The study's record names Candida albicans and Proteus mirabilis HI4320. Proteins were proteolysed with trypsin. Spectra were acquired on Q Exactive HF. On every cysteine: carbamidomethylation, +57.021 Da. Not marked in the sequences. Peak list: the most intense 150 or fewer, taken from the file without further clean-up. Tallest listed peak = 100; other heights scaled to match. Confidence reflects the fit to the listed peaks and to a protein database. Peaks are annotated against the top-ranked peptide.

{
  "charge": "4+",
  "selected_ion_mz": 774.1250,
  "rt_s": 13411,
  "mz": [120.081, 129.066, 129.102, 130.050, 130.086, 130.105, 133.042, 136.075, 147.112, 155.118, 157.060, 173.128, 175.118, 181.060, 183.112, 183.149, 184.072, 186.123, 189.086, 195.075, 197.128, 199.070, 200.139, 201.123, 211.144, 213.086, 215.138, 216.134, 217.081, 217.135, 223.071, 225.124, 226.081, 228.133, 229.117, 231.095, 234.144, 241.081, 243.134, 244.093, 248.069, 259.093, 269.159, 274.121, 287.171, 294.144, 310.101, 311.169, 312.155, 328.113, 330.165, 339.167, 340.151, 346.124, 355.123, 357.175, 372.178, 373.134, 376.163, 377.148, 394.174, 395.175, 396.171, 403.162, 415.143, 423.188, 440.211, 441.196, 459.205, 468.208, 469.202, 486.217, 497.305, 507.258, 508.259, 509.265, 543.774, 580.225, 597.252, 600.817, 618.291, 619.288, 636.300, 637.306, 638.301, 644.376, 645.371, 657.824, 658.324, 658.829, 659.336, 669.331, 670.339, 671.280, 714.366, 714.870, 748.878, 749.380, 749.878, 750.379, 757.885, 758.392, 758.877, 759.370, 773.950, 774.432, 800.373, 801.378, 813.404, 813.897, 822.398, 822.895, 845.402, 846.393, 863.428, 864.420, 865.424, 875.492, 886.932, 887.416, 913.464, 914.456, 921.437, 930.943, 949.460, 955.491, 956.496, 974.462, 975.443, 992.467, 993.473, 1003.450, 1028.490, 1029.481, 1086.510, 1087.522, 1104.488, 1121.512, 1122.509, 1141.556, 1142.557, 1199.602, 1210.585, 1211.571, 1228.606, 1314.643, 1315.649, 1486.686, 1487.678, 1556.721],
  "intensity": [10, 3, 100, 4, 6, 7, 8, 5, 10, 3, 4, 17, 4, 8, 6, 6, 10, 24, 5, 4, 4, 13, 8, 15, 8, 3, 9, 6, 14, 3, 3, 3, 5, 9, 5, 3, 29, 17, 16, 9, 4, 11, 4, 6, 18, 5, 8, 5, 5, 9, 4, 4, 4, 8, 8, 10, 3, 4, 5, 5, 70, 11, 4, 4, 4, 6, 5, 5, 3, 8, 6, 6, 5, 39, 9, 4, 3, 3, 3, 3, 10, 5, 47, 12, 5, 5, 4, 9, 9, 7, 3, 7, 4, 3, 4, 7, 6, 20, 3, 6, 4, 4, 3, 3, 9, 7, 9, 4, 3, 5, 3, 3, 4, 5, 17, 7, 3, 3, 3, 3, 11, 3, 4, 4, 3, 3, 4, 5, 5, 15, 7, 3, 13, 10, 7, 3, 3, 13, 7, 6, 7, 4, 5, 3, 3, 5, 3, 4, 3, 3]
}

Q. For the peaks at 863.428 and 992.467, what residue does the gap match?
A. Gap 129.039: glutamate (E), residue mass 129.043.

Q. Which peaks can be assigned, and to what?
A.
147.112: y(1) +K
234.144: y(2) +S
394.174: y(3) +C
507.258: y(4) +I
636.300: y(5) +E
749.380: y(6) +I
863.428: y(7) +N
992.467: y(8) +E
1121.512: y(9) +E
287.171: b(3) +TGK
497.305: b(5) +PL
644.376: b(6) +F
955.491: b(9) +SSH
543.774: b(10) 2+ +M
1199.602: b(11) +I
1314.643: b(12) +D
657.824: b(12) 2+
714.366: b(13) 2+ +L
757.885: b(14) 2+ +S
822.398: b(15) 2+ +E
886.932: b(16) 2+ +E
658.324: b(18) 3+ +SL
129.102: y(1)-H2O
130.086: y(1)-NH3
216.134: y(2)-H2O
376.163: y(3)-H2O
377.148: y(3)-NH3
618.291: y(5)-H2O
846.393: y(7)-NH3
974.462: y(8)-H2O
975.443: y(8)-NH3
1104.488: y(9)-NH3
269.159: b(3)-H2O
748.878: b(14)-H2O 2+
813.404: b(15)-H2O 2+
813.897: b(15)-NH3 2+
921.437: b(17)-H2O 2+
173.128: int(LS-CO)
183.112: int(LS-H2O)
183.149: int(PL-CO)
186.123: int(GK)
189.086: int(SE-CO)
199.070: int(SE-H2O)
200.139: int(NI-CO)
201.123: int(LS)
211.144: int(PL)
215.138: int(LE-CO)
217.081: int(SE)
225.124: int(LE-H2O)
226.081: int(EN-H2O)
228.133: int(NI)
229.117: int(ID)
231.095: int(EE-CO)
241.081: int(EE-H2O)
243.134: int(LE)
244.093: int(EN)
248.069: int(CS)
259.093: int(EE)
274.121: int(IC)
312.155: int(LSE-H2O)
328.113: int(SEE-H2O)
330.165: int(LSE)
339.167: int(ENI-H2O)
346.124: int(SEE)
355.123: int(EEN-H2O)
357.175: int(ENI)
373.134: int(EEN)
403.162: int(EIC)
459.205: int(LSEE)
486.217: int(LEEN)
669.331: int(PLFSSH)
120.081: F immonium
133.042: C(cam) immonium
130.105: y(1)-H2O isotope
395.175: y(3) isotope
508.259: y(4) isotope
509.265: y(4) 2nd isotope
637.306: y(5) isotope
670.339: int(PLFSSH) isotope
750.379: y(6) isotope
758.392: b(14) 2+ isotope
822.895: b(15) 2+ isotope
993.473: y(8) isotope
1122.509: y(9) isotope
1315.649: b(12) isotope

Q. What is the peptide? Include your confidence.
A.
1. TGKPLFSSHMIDLSEESLEENIEICSK (very high)

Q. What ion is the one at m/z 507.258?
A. The peak at m/z 507.258 is the ion y(4), which here means the last 4 residues (ICSK), charge 1+.

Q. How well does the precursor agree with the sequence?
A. A theoretical m/z of 774.1243 puts the error at +0.9 ppm.